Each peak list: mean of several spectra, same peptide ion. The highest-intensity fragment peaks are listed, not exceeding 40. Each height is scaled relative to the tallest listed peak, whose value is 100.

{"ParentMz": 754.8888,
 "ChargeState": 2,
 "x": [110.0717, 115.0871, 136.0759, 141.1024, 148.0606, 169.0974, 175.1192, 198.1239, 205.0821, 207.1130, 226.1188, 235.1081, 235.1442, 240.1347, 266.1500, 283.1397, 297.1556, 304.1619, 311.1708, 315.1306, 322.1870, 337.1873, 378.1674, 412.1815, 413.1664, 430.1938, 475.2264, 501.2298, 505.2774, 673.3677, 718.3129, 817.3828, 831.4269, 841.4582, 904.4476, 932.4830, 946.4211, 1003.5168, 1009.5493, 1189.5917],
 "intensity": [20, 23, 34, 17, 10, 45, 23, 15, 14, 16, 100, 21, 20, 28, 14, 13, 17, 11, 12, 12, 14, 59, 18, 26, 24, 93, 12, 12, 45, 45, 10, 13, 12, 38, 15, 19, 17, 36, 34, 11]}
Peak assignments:
175.12	y1+
673.37	y6+
831.43	y8+
932.48	y9+
1003.52	y10+
235.11	b2+
207.11	a2+
430.19	internal SADK(fo)
136.08	imm. Y
First choice: AYASLATSADK(fo)GAVR
Assignment confidence: 80%
Not ruled out: AYASLATS(fo)ADKGAVR (10%)
Positional isomers that this scan does not fully resolve.
Protein match: Dihydroxy-acid dehydratase (ilvD, P05791)
Position in protein: 595-609
Species: Escherichia coli

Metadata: Sample origin: Escherichia coli. MS2 fragmentation method: HCD.